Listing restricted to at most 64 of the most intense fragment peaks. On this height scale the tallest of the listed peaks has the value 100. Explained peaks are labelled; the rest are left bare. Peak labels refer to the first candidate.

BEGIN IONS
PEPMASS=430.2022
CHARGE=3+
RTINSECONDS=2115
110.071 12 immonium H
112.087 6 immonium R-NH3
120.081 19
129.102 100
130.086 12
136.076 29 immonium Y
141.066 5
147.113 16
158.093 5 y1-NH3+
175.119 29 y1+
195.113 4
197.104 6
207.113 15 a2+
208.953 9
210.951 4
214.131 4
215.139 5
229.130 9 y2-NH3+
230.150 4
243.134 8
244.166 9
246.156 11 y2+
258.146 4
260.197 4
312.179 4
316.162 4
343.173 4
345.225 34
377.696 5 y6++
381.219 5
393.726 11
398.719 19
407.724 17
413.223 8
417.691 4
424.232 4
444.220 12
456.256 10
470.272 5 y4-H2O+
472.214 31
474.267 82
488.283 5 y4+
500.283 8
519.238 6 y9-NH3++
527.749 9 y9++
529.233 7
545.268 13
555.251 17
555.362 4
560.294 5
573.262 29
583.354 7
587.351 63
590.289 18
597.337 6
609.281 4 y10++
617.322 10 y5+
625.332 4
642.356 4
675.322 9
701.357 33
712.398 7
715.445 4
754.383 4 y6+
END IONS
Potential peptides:
* AYGENHEEIAR, confident
Formula: C54H81N17O20
Theoretical neutral mass: 1287.5844 Da
Precursor mass error: +0.3 ppm
Share of listed intensity explained: 19%
Bonds covered: 7 of 10
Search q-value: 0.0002
Measured neutral mass: 1287.585 Da

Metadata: The digest was prepared with trypsin. Acquired on Orbitrap Exploris 480 with HCD.